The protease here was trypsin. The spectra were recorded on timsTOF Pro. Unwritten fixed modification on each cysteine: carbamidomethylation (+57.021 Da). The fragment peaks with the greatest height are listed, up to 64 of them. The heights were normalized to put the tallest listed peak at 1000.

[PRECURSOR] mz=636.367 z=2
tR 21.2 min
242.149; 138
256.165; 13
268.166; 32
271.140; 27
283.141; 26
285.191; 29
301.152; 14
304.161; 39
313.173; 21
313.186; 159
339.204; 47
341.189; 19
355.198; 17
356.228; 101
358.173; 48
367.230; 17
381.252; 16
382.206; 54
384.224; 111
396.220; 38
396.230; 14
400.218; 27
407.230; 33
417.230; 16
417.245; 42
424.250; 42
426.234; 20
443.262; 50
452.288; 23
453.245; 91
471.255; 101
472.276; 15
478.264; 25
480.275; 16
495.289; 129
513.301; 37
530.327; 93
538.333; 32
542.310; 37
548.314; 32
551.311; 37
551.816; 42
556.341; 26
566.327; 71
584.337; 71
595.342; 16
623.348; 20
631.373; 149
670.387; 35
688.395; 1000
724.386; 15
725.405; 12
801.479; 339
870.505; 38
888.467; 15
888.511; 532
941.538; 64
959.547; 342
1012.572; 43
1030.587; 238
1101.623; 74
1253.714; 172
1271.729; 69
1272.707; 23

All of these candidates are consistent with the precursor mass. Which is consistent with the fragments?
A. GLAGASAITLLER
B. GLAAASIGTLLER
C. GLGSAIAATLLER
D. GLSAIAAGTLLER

B fits best. Ion matches (b and y): 8 for A, 17 for B, 6 for C and 10 for D.

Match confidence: very high, 99%
Annotation: 242.149 b3; 256.165 LAA internal; 285.191 a4; 304.161 y2; 313.186 b4; 356.228 a5; 384.224 b5; 400.218 y3-17; 417.245 y3; 443.262 a6; 453.245 b6-18; 471.255 b6; 480.275 y9^2; 513.301 y4-17; 530.327 y4; 542.310 y11-18^2; 551.311 y11^2; 551.816 y11^2+i; 556.341 a7; 566.327 b7-18; 584.337 b7; 623.348 b8-18; 631.373 y5; 670.387 y6-18; 688.395 y6; 724.386 b9-18; 801.479 y7; 870.505 y8-18; 888.511 y8; 941.538 y9-18; 959.547 y9; 1012.572 y10-18; 1030.587 y10; 1101.623 y11; 1271.729 precursor